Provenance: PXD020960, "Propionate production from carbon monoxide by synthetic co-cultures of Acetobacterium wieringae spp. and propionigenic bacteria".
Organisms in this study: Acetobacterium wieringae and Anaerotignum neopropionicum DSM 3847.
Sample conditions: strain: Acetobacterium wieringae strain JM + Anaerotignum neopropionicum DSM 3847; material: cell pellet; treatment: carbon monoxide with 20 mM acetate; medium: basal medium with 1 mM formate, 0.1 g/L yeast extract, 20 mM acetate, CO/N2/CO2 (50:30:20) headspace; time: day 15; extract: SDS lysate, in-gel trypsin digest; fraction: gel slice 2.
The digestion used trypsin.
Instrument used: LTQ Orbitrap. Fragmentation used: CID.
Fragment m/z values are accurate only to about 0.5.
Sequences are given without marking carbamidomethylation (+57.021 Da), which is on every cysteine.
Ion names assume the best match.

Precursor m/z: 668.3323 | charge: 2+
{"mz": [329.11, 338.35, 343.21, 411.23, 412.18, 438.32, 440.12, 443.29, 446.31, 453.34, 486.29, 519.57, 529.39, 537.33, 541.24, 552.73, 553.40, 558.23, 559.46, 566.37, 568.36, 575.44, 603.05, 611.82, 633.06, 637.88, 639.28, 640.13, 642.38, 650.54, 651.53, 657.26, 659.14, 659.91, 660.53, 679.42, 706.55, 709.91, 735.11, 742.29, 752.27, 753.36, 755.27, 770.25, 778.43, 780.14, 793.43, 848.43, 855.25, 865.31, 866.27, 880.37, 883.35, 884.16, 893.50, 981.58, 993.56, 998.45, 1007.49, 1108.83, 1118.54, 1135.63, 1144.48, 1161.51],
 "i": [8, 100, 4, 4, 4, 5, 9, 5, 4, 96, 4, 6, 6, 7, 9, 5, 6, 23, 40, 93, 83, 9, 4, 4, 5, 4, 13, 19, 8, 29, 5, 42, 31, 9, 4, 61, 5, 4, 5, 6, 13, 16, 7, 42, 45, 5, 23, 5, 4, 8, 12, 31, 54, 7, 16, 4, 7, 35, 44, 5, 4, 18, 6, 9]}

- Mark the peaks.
  338.35 y2 +YR | 453.34 y3 +D | 566.37 y4 +I | 679.42 y5 +I | 778.43 y6 +V | 893.50 y7 +D | 1007.49 y8 +N | 1135.63 y9 +Q | 568.36 y9 2+ | 329.11 b3 +AEQ | 443.29 b4 +N | 558.23 b5 +D | 657.26 b6 +V | 770.25 b7 +I | 883.35 b8 +I | 998.45 b9 +D | 1161.51 b10 +Y | 1118.54 y9-NH3 | 541.24 b5-NH3 | 639.28 b6-H2O | 752.27 b7-H2O | 753.36 b7-NH3 | 1144.48 b10-NH3 | 659.14 precursor-H2O 2+ | 884.16 b8 isotope

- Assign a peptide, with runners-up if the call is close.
  #1 AEQNDVIIDYR	99%